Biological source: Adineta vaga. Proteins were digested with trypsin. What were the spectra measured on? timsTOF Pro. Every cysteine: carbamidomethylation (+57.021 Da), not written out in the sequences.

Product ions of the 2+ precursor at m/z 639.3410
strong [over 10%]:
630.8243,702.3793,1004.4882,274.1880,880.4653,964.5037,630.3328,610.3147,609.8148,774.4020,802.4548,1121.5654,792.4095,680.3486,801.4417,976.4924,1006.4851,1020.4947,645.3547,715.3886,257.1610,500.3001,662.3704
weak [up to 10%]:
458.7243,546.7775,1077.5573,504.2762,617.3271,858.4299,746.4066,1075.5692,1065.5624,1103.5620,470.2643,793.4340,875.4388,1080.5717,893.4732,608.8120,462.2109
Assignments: 257.1610 [y2-NH3] | 274.1880 [y2] | 504.2762 [y4] | 630.3328 [p-H2O^2] | 630.8243 [p-NH3^2] | 645.3547 [b5] | 746.4066 [y6] | 774.4020 [b6] | 875.4388 [b7] | 893.4732 [y7] | 976.4924 [a8] | 1004.4882 [b8] | 1103.5620 [b9] | 1121.5654 [y9]
Interpretation: RPMFIETEVR
Confidence: confident, 99%
Modifications: none
Formula: C56H92N16O16S
Precursor mass error: +6.0 ppm
Share of listed intensity explained: 45%
Cleavages seen: 8 of 9